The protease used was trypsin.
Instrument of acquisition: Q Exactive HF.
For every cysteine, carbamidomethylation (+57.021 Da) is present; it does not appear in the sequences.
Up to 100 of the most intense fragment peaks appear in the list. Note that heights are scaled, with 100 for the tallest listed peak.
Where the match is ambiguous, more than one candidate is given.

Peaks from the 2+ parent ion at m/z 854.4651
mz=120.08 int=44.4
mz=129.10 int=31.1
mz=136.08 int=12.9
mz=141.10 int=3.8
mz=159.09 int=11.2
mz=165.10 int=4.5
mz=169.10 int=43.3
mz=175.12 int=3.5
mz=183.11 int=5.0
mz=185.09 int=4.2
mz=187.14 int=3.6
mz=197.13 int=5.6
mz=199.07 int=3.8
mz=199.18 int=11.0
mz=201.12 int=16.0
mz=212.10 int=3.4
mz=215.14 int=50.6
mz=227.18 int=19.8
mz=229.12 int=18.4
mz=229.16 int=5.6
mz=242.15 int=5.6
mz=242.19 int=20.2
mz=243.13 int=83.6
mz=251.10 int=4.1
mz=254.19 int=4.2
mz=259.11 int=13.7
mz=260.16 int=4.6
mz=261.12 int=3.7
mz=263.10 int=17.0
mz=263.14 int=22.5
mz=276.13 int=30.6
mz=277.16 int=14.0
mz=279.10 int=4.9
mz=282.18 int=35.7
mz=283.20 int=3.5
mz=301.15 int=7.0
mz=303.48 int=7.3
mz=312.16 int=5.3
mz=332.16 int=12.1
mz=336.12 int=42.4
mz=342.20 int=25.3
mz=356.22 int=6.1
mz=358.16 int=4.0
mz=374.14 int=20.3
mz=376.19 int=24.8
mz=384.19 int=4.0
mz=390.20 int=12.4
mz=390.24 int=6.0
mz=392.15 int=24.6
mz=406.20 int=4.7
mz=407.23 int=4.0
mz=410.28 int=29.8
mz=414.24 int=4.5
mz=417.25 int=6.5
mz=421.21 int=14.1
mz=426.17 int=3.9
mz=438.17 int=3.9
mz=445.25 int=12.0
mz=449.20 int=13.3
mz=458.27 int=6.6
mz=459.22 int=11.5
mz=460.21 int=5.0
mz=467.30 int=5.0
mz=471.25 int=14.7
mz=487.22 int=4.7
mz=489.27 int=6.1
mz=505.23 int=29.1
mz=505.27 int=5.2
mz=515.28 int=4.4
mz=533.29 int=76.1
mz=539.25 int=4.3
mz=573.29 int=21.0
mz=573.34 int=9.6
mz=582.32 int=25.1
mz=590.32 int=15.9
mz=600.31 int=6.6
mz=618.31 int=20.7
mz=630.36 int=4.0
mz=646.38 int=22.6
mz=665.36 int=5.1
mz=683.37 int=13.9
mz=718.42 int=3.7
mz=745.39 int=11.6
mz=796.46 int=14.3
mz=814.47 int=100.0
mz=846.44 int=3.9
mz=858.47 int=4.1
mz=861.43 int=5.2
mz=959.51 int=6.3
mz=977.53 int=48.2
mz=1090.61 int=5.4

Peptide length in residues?
The peptide is 15 residues long.

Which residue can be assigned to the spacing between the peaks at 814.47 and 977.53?
With a residue mass of 163.06, tyrosine (Y) matches the gap of 163.06.

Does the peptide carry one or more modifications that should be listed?
No reportable modification.

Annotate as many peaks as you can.
533.29 y5; 646.38 y6; 814.47 y8; 977.53 y9; 489.27 y9^2+; 1090.61 y10; 243.13 b2; 390.20 b3; 505.23 b4; 618.31 b5; 515.28 y5-H2O; 796.46 y8-H2O; 959.51 y9-H2O; 487.22 b4-H2O; 600.31 b5-H2O; 215.14 a2; 590.32 a5; 282.18 int(PAI); 301.15 int(KGD); 332.16 int(YPA); 342.20 int(DLL); 374.14 int(EFD-H2O); 376.19 int(FDL); 390.24 int(LLY); 392.15 int(EFD); 410.28 int(PAIK); 414.24 int(IKGD); 445.25 int(LYPA); 467.30 int(PAIKG); 505.27 int(DLLY); 582.32 int(PAIKGD); 120.08 Imm-F; 136.08 Imm-Y

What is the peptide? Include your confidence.
* LEFDLLYPAIKGDTI: almost certain

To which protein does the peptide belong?
BPI fold-containing family B member 1 (BPIFB1, Q8TDL5), residues 230 to 244.